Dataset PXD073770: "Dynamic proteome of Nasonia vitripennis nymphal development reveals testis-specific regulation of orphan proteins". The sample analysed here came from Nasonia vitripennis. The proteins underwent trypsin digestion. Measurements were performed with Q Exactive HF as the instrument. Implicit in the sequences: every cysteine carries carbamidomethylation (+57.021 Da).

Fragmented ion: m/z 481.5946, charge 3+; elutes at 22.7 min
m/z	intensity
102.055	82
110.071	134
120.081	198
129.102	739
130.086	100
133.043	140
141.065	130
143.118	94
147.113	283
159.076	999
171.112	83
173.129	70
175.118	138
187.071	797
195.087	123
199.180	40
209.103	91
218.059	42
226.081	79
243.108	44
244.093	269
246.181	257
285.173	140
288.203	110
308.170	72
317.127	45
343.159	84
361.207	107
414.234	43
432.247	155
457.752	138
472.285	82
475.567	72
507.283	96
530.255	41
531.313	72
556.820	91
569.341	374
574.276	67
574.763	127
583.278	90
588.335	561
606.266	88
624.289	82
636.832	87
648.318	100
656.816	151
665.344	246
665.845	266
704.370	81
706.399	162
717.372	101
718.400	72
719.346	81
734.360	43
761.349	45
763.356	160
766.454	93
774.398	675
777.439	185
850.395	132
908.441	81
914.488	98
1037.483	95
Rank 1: IGCVVHAHPPVTR, 0.99
Elemental formula: C63H103N21O16S; Calculated monoisotopic mass: 1441.7612 Da; Backbone bonds with an ion: 10 of 12; Measured neutral mass: 1441.762 Da
Annotated peaks: 175.118 y1; 472.285 y4; 569.341 y5; 285.173 y5++; 706.399 y6; 777.439 y7; 914.488 y8; 457.752 y8++; 507.283 y9++; 556.820 y10++; 636.832 y11++; 665.344 y12++; 171.112 b2; 143.118 a2; 308.170 internal-VHA; 317.127 internal-GCV; 110.071 H immonium; 133.043 C(cam) immonium; 665.845 y12++ M+1